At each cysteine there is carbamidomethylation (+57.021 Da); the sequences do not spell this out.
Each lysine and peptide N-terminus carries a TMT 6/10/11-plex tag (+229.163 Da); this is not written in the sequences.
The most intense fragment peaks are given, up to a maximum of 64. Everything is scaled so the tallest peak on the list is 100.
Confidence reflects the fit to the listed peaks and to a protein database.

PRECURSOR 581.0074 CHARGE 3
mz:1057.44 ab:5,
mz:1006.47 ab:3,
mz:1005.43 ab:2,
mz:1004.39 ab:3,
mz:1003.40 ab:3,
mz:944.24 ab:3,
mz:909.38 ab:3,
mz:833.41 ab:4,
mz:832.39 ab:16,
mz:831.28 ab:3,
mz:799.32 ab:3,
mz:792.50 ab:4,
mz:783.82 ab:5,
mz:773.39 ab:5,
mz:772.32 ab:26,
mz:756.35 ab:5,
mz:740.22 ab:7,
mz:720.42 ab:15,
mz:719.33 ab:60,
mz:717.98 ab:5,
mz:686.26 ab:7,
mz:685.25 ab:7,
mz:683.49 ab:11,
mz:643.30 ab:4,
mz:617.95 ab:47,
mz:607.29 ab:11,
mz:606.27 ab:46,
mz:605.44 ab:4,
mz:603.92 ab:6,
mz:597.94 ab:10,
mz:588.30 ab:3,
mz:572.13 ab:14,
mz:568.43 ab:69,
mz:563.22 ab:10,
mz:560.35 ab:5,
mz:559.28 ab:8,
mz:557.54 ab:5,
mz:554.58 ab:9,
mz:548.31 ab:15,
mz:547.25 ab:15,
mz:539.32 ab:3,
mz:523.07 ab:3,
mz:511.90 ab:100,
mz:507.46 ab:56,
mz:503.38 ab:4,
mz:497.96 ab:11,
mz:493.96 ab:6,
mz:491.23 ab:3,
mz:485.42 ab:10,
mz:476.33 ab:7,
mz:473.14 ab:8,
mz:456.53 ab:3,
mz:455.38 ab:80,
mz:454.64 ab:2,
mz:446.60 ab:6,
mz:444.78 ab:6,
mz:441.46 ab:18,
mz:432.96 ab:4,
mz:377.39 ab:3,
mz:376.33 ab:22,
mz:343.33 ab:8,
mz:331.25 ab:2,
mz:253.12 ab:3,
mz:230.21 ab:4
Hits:
1. TSEPQHLLVMK 0.99
Explained intensity: 72%
Protein: Sodium/potassium-transporting ATPase subunit alpha-1 (ATP1A1, P05023)
Residues: 498-508
Species: Homo sapiens
Observed mass: 1740.000 Da
Order not shown by the fragments: S2-E3, P4-Q5
Fragment ions: b1 (331.25), y1 (376.33), y1 isotope (377.39), b6++ (455.38), y6++ (485.42), y2 (507.46), b7++ (511.90), b3 (547.25), b8++ (568.43), y3-H2O (588.30), y8++ (597.94), y3 (606.27), y3 isotope (607.29), b9++ (617.95), b10++ (683.49), y4 (719.33), y4 isotope (720.42), b5 (772.32), b5 isotope (773.39), y5 (832.39), y5 isotope (833.41), b6 (909.38)

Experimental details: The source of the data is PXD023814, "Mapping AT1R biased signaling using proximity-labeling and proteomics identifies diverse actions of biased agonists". Biological source: Homo sapiens. The sample: material: cells (streptavidin-enriched proximity-labeled proteins); genotype: doxycycline-inducible AT1R-APEX overexpression; extract: biotin-streptavidin enrichment; method: TMT multiplexed labeling, Orbitrap. The proteins were cleaved with trypsin. For these spectra the fragmentation method was CID. Expect fragment mass errors of up to 0.5 m/z.